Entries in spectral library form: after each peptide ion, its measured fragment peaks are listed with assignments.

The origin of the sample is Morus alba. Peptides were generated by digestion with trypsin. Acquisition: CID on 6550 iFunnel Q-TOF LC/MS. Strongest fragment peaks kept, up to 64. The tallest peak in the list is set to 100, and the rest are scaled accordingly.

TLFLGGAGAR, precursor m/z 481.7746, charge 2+
	86.094|32 imm L/I
	101.070|12
	120.082|20 imm F
	136.073|7
	141.100|10
	169.062|9
	170.140|6
	171.075|8
	175.118|14 y1+
	177.113|5
	186.167|6
	187.142|67 a2+
	188.148|7
	198.084|18
	215.138|94 b2+
	216.137|18
	228.133|19 int LGG
	233.164|16
	258.162|15
	261.162|10
	265.051|7
	270.139|5
	317.180|22
	326.143|5
	344.200|9 b3-H2O+
	345.194|7
	362.207|46 b3+
	374.213|10 y4+
	374.712|20 y8++
	375.207|11
	403.199|7
	406.100|7
	410.727|9
	419.222|6
	428.222|6
	431.232|17 y5+
	436.172|8
	445.793|28
	447.295|22 a4+
	449.222|5
	452.250|5
	465.229|7
	466.238|16
	473.258|14 precursor-NH3++
	475.290|7 b4+
	488.256|100 y6+
	489.246|13
	490.243|9
	492.238|12
	526.725|6
	548.301|5
	561.305|10
	601.338|36 y7+
	623.320|6
	627.080|10
	659.341|10
	661.367|6
	675.321|10
	676.314|9
	735.410|9
	745.392|7
	748.405|55 y8+
	750.399|6
	832.425|7
Est. probability: 99%

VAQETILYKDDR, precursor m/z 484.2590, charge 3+
	57.057|12
	72.080|100 imm V
	86.094|15 imm L/I
	101.067|15
	112.047|6
	129.103|24
	130.083|10
	133.058|10
	143.117|23 a2+
	169.095|12
	171.110|36 b2+
	173.126|12
	175.120|25 y1+
	177.115|7
	189.085|7
	201.118|8
	231.114|11
	239.175|7
	271.174|9 a3+
	272.172|14
	290.924|6
	313.184|11
	319.109|11
	327.208|8
	378.939|7
	382.549|8
	405.209|6 y6++
	405.723|9
	407.670|10
	422.168|7
	425.984|11
	427.554|19 y10+++
	428.172|8
	430.185|6
	436.626|6
	438.214|6
	442.802|16
	447.792|11
	452.225|7
	463.565|13
	469.185|8
	475.158|7
	475.254|6
	475.631|14
	475.723|28
	476.275|6
	477.902|16
	479.188|8
	512.270|10 y8++
	533.235|10
	576.794|12 y9++
	577.312|8
	584.268|12
	626.307|11
	631.822|9 y10-H2O++
	632.320|13 y10-NH3++
	632.809|16
	636.308|19
	640.821|61 y10++
	641.812|16
	676.347|24 y11++
	730.311|8
	809.411|11 y6+
	855.429|7
Est. probability: 99%